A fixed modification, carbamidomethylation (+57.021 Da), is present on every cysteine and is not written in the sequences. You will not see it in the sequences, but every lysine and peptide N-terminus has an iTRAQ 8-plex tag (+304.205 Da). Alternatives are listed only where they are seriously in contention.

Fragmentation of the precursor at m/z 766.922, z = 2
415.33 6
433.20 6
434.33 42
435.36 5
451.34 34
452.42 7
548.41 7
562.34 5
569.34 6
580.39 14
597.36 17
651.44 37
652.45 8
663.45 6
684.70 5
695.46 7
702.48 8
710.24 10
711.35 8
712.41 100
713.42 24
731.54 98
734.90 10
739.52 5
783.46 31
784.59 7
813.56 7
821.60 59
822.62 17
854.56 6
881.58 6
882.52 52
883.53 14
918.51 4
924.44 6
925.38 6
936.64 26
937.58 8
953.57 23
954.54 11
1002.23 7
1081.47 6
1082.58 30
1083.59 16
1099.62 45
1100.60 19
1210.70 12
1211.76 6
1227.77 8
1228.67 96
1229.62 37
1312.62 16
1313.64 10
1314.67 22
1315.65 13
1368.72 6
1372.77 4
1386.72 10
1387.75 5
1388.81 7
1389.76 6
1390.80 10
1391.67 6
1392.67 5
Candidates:
- EYDAVAEK - 0.99
Modifications: only the fixed ones
Elemental formula: C54[13C]14H109N15[15N]2O22
Backbone bonds with an ion: 7 of 7
Observed mass: 1531.829 Da
Residues whose order the peaks leave open: none
Fragment ions: 434.33 b1 | 435.36 b1+i | 451.34 y1 | 452.42 y1+i | 562.34 y2-18 | 569.34 a2 | 580.39 y2 | 597.36 b2 | 651.44 y3 | 652.45 y3+i | 712.41 b3 | 713.42 b3+i | 783.46 b4 | 784.59 b4+i | 821.60 y5 | 822.62 y5+i | 854.56 a5 | 882.52 b5 | 883.53 b5+i | 918.51 y6-18 | 936.64 y6 | 937.58 y6+i | 953.57 b6 | 954.54 b6+i | 1082.58 b7 | 1083.59 b7+i | 1099.62 y7 | 1100.60 y7+i

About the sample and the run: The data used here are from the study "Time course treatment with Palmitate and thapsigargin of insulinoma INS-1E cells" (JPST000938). Sample source (organism): Rattus rattus. Sample details: material: INS-1E insulinoma cells; strain: INS-1E. Proteins were subjected to digestion with trypsin. Fragmentation was carried out by CID, with LTQ Orbitrap Velos as the instrument. Fragments were measured at unit resolution, so match them within 0.5 m/z.